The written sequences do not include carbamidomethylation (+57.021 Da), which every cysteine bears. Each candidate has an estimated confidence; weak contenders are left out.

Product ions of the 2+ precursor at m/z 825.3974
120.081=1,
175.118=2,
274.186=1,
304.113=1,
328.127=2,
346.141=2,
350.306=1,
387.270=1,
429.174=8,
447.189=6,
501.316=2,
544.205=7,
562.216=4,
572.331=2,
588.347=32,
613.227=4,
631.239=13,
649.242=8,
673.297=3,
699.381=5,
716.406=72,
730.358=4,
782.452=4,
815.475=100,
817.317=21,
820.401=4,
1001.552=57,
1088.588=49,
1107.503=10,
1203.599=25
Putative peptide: (pyro)-QSFTDSWVQSNIVR (confident, 99%)
Calculated mass: 1648.7845 Da; Share of listed intensity explained: 93%; Backbone bonds with an ion: 11 of 13; Stretches of unproven order: Q1-F3
Peak annotations: y7 (815.475); y6 (716.406); y8 (1001.552); y9 (1088.588); y5 (588.347); y10 (1203.599); b7-H2O (817.317); b6-H2O (631.239); b6 (649.242); b4-H2O (429.174); b5-H2O (544.205); b4 (447.189); y6-NH3 (699.381); b5 (562.216); b3 (346.141); y4 (501.316); y1 (175.118); b3-H2O (328.127); Imm-F (120.081); y2 (274.186); y3 (387.270); int. TDS (304.113)

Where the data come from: Protease for the digest: trypsin. Note that the instrument was Q Exactive.